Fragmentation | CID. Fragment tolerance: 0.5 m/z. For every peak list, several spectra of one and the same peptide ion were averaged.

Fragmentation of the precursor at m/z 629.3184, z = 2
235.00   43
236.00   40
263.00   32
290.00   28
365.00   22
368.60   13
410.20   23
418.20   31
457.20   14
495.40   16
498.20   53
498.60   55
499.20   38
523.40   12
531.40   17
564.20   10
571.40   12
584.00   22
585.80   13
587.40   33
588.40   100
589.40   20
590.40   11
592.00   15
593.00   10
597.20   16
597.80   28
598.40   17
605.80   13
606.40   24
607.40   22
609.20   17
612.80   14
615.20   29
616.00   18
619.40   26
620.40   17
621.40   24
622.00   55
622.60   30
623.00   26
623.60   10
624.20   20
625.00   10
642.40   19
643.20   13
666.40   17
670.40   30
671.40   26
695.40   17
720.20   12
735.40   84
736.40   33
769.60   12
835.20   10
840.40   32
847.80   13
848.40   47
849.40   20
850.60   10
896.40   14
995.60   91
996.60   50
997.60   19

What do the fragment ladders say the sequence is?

With a charge of 2+, the precursor at m/z 629.3184 amounts to 1256.622 Da as a neutral molecule.

y series, read from the C-terminus, beginning at water plus a proton (19.018):
y2 290.00: +270.98 = a mass that would fit D + R
y3 418.20: +128.20 = K/Q
y4 531.40: +113.20 = L/I
y5 588.40: +57.00 = G
y6 735.40: +147.00 = maybe F, or M(+15.99)
y7 848.40: +113.00 = L/I
y8 995.60: +147.20 = F
Remaining mass between the last y ion and MH+: 262.03 = a mass that would fit D + F, or D + M(+15.99), or M + M, or V + Y

The b series goes from the N-terminus, and its starting value is a proton (1.007):
b2 263.00: +261.99 = a mass that would fit D + F, or D + M(+15.99), or M + M, or V + Y
b3 410.20: +147.20 = F
b4 523.40: +113.20 = L/I
b5 670.40: +147.00 = maybe F, or M(+15.99)
b7 840.40: +170.00 = a mass that would fit A + V, or G + L/I
From the final b ion to the full peptide (MH+, water subtracted): 399.22 = residues not identified by this step

Putting the steps together: [gap 261.99]FL[gap 147.00]GL(K/Q)[gap 270.98]. This is not a full sequence. L stands for leucine or isoleucine, which have the same mass.

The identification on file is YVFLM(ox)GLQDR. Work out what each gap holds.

- YV: calculated 262.132, observed 261.99
- M(ox): calculated 147.035, observed 147.00
- DR: calculated 271.128, observed 270.98
Total: 1256.622 Da calculated, 1256.622 Da from the precursor.

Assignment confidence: 99%
Fragment matches: [(588.40, "y_5"), (995.60, "y_8"), (735.40, "y_6"), (498.60, "y_8 2+"), (996.60, "y_8 M+1"), (848.40, "y_7"), (235.00, "a_2"), (736.40, "y_6 M+1"), (840.40, "b_7"), (263.00, "b_2"), (418.20, "y_3"), (670.40, "b_5"), (290.00, "y_2"), (410.20, "b_3"), (589.40, "y_5 M+1"), (849.40, "y_7 M+1"), (531.40, "y_4"), (523.40, "b_4")]